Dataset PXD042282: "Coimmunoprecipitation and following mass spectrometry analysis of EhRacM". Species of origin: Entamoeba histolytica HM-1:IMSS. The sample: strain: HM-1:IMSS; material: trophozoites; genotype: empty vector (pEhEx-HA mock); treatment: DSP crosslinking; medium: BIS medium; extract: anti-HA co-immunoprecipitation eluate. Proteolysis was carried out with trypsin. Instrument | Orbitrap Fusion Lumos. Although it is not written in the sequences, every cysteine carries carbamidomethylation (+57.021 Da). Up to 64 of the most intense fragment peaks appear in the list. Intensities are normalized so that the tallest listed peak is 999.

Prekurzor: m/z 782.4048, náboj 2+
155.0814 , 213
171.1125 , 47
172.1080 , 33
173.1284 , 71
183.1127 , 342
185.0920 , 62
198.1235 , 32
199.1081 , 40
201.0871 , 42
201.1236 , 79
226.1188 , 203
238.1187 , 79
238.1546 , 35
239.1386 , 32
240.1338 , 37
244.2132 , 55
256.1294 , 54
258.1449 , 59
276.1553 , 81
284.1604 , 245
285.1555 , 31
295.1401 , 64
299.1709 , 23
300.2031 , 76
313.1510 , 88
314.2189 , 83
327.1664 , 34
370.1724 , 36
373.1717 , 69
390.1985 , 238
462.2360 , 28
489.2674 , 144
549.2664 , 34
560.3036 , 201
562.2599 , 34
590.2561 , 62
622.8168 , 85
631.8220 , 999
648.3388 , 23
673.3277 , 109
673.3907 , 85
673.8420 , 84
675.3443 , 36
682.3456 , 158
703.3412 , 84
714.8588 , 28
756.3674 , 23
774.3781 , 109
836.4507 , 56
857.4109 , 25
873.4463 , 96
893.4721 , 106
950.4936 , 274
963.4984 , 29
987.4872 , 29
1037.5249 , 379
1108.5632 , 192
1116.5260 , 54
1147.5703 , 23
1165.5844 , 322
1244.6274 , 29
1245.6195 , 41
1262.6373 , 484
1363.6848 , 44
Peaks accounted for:
155.0814,PG internal
171.1125,AV internal
173.1284,a2
183.1127,b2-H2O
199.1081,TP internal
201.1236,b2
226.1188,PGA internal
238.1187,TPG-H2O internal
256.1294,TPG internal
258.1449,y2-H2O
276.1553,y2
284.1604,b3-H2O
285.1555,AVN internal
313.1510,PGAS internal
327.1664,TPGA internal
370.1724,PGASG internal
373.1717,y3-NH3
390.1985,y3
489.2674,y4
560.3036,y5
622.8168,y13-H2O++
631.8220,y13++
673.3907,y6
682.3456,y14++
836.4507,y7
893.4721,y8
950.4936,y9
1037.5249,y10
1108.5632,y11
1147.5703,y12-H2O
1165.5844,y12
1244.6274,y13-H2O
1245.6195,y13-NH3
1262.6373,y13
1363.6848,y14
Sequences that fit:
1) VTTPGASGGYLAVNEK (99%)
Modified residues: none; Mass error: +0.6 ppm; Explained intensity: 79%; Backbone bonds with an ion: 13 of 15; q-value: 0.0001; From protein: Antigenic protein P1 (EHI_015380, P20302); Species: Entamoeba histolytica